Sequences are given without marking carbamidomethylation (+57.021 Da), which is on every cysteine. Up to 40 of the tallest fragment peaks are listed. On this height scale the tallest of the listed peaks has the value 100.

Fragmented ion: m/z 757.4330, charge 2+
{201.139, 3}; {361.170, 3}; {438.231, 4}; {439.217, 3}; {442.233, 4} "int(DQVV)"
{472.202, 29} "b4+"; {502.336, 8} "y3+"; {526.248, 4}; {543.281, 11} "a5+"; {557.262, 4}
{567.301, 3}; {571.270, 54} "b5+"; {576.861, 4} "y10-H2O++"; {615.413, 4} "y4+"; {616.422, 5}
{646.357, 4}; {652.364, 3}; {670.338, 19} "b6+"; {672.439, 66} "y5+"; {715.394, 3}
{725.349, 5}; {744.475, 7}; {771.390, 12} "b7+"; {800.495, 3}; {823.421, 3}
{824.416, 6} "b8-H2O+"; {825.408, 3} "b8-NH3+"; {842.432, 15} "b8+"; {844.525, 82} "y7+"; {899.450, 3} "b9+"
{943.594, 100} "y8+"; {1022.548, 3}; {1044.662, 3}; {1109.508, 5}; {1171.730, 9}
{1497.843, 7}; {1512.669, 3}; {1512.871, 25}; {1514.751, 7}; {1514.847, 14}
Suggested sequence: DIDQVVTAGLK(+86.04)IR
How sure: 0.90
Chemical formula: C66H116N18O22; Theoretical neutral mass: 1512.8512 Da; Mass error: +0.2 ppm; Matched intensity: 76%; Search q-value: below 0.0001; Source protein: Glutathione hydrolase 1 proenzyme (Ggt1, Q60928); Protein's organism: Mus musculus

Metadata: The material is from Mus musculus. Experimental condition: material: kidney. For digestion, trypsin was used. Mass spectrometer: timsTOF Pro. The software merged each recognised isotope cluster into one peak at charge 1.